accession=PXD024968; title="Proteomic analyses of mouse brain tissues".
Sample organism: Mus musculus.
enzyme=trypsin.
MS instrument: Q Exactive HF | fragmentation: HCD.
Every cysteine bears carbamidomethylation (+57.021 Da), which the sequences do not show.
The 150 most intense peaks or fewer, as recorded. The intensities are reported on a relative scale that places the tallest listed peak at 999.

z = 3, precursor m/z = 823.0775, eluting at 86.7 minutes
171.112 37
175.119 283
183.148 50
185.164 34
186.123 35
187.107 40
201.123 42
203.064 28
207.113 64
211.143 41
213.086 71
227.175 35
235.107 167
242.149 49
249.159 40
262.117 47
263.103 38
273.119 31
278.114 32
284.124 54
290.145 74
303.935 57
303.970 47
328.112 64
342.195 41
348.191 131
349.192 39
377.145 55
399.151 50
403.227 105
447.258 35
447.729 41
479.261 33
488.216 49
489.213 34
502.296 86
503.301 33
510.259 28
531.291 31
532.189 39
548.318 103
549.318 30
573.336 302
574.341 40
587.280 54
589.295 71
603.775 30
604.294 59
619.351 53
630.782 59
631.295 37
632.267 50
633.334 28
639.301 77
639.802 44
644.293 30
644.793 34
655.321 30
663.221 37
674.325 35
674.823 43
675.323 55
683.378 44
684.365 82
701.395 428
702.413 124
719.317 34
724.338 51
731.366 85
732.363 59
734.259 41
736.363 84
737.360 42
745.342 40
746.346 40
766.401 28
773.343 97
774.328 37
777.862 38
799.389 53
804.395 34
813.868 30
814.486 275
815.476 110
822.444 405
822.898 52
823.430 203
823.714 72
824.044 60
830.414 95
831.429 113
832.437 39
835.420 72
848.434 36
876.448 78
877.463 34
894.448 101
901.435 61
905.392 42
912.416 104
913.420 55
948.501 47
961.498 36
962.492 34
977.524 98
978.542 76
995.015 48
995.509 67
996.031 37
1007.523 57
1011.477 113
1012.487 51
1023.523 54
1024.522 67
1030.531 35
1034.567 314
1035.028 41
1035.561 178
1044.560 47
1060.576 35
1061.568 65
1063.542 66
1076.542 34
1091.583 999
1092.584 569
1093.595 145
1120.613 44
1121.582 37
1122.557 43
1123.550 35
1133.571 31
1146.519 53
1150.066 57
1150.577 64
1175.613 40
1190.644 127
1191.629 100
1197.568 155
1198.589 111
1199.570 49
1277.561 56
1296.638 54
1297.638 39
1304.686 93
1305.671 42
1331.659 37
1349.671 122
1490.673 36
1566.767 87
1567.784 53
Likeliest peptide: APN[+0.9840]DFNLKDFNVGGYIQAVLDR
Estimated confidence: secure
PTMs: deamidation on N3
Formula: C111H167N29O35
Calculated monoisotopic mass: 2466.2179 Da
Precursor error: -2.9 ppm
Explained intensity: 48%
Backbone bonds with an ion: 19 of 21
Residues the ladder does not order: N6-L7, D9-F10
Fragment annotation: 175.119 y1, 290.145 y2, 403.227 y3, 502.296 y4, 573.336 y5, 701.395 y6, 814.486 y7, 977.524 y8, 1034.567 y9, 1091.583 y10, 1190.644 y11, 1304.686 y12, 1566.767 y14, 961.498 y17^2, 1035.028 y18^2, 1150.066 y20^2, 1198.589 y21^2, 284.124 b3, 399.151 b4, 773.343 b7, 901.435 b8, 1277.561 b11, 639.301 b11^2, 1490.673 b14, 273.119 y2-17, 683.378 y6-18, 684.365 y6-17, 342.195 y6-18^2, 1146.519 b10-17, 630.782 b11-17^2, 171.112 int AV, 213.086 int PN[+0.9840], 235.107 int DF-28, 242.149 int IQ, 262.117 int FN, 263.103 int DF, 278.114 int GGY, 328.112 int PN[+0.9840]D, 377.145 int DFN, 503.301 y4 M+1, 574.341 y5 M+1, 639.802 b11^2 M+1, 1092.584 y10 M+1, 1093.595 y10 M+2, 1150.577 y20^2 M+1, 1567.784 y14 M+1